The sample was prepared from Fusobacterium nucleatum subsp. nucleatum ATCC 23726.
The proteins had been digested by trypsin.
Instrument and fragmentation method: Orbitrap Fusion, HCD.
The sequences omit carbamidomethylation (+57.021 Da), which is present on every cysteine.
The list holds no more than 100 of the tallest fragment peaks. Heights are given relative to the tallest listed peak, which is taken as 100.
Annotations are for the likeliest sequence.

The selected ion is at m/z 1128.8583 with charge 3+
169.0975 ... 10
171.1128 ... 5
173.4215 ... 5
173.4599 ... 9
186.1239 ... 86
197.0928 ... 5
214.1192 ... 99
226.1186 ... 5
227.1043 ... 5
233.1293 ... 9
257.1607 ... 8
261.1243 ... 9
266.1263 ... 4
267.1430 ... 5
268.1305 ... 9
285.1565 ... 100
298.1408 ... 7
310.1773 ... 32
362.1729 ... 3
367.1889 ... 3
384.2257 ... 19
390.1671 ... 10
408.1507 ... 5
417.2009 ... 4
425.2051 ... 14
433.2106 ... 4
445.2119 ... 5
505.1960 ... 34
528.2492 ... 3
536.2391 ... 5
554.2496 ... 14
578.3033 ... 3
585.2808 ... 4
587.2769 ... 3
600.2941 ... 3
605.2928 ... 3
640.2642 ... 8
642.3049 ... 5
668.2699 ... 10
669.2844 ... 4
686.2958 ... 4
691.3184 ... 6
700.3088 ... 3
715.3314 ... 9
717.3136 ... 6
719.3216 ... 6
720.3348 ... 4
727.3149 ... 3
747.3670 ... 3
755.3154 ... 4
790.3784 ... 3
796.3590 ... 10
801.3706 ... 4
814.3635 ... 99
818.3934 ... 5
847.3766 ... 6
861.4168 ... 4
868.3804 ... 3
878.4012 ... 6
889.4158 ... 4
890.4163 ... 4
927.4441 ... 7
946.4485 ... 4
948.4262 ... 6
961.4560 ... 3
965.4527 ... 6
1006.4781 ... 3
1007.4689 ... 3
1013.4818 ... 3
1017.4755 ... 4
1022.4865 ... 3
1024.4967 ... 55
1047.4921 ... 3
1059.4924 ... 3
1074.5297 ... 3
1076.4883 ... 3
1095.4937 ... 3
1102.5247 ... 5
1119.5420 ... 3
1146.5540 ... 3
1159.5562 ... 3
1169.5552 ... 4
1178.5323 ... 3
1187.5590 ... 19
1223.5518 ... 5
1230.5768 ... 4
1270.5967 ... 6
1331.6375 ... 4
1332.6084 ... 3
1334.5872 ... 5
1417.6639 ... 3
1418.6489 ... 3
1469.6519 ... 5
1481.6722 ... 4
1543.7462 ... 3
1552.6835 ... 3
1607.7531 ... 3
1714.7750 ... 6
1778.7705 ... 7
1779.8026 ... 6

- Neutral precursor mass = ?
  The calculation (m/z − 1.00728) × 3 returns 3383.553 Da.

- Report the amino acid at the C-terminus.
  Lysine, K.

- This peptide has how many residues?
  Peptide length = 28 residues.

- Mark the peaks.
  {"310.18": "y2+", "425.21": "y3+", "554.25": "y4+", "717.31": "y5+", "814.36": "y6+", "927.44": "y7+", "1024.50": "y8+", "1187.56": "y9+", "1334.59": "y10+", "1481.67": "y11+", "1552.68": "y12+", "1778.77": "y14+", "214.12": "b2+", "285.16": "b3+", "384.23": "b4+", "747.37": "b7+", "818.39": "b8+", "1102.52": "b10+", "1230.58": "b11+", "1331.64": "b12+", "536.24": "y4-H2O+", "796.36": "y6-H2O+", "1006.48": "y8-H2O+", "1007.47": "y8-NH3+", "1169.56": "y9-H2O+", "585.28": "y9-H2O++", "1270.60": "y10-CH4SO+", "1417.66": "y11-CH4SO+", "1418.65": "y23-H2O++", "197.09": "b2-NH3+", "267.14": "b3-H2O+", "268.13": "b3-NH3+", "801.37": "b8-NH3+", "1017.48": "b18-NH3++", "186.12": "a2+", "257.16": "a3+", "1074.53": "a10+", "171.11": "VA internal", "227.10": "PE internal", "233.13": "YP-CO internal", "261.12": "YP internal", "266.13": "HQ internal", "298.14": "PEA internal", "362.17": "VFD internal", "390.17": "PYE internal", "433.21": "AVFD internal", "505.20": "PYED internal", "715.33": "PLPYED internal"}

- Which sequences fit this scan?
  NVAVFDTAFHQTM[+15.9949]KPEAFM[+15.9949]YPLPYEDYK, confident

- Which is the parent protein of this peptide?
  Acetate kinase (ackA, Q8RED7), residues 144 to 171.